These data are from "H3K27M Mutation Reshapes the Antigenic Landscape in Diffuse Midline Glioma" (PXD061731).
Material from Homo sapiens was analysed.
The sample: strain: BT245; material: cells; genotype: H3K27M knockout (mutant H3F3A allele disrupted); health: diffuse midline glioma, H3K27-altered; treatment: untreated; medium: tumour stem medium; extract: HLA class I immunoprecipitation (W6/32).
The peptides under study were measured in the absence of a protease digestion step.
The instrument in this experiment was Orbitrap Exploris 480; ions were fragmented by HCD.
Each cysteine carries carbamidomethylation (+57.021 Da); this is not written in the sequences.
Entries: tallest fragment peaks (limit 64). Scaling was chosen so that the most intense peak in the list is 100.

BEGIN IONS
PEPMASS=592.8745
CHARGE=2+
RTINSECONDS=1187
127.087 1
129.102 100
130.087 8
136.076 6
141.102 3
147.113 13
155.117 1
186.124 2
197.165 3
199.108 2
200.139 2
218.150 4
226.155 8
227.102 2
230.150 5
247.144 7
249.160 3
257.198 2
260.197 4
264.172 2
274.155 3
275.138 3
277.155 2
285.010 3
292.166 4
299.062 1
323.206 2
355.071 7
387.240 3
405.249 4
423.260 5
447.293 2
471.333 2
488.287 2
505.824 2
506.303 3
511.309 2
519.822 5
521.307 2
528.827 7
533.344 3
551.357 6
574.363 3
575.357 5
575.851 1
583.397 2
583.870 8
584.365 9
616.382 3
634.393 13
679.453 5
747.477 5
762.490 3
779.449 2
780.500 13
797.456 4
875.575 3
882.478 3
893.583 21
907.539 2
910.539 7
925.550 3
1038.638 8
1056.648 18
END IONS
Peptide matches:
  KYLTKKYLK (secure)
Calculated monoisotopic mass: 1183.7329 Da; Precursor mass error: +1.3 ppm; Explained intensity: 79%; Residues whose order the peaks leave open: none
Peaks accounted for:
- y1-H2O, 129.10
- y1-NH3, 130.09
- Y immonium, 136.08
- y1, 147.11
- int TK, 230.15
- int YL-CO, 249.16
- int KK, 257.20
- y2, 260.20
- a2, 264.17
- b2-H2O, 274.16
- b2-NH3, 275.14
- int YL, 277.16
- b2, 292.17
- b3-H2O, 387.24
- b3, 405.25
- y3, 423.26
- y7++, 447.29
- int LTKK, 471.33
- b4-H2O, 488.29
- b4, 506.30
- b8-NH3++, 511.31
- b8++, 519.82
- int TKKY, 521.31
- y8++, 528.83
- y4-H2O, 533.34
- y4, 551.36
- precursor-H2O++, 583.87
- precursor-NH3++, 584.37
- b5-H2O, 616.38
- b5, 634.39
- y5, 679.45
- b6, 762.49
- y6, 780.50
- y7-H2O, 875.58
- y7, 893.58
- b7-H2O, 907.54
- b7, 925.55
- b8, 1038.64
- y8, 1056.65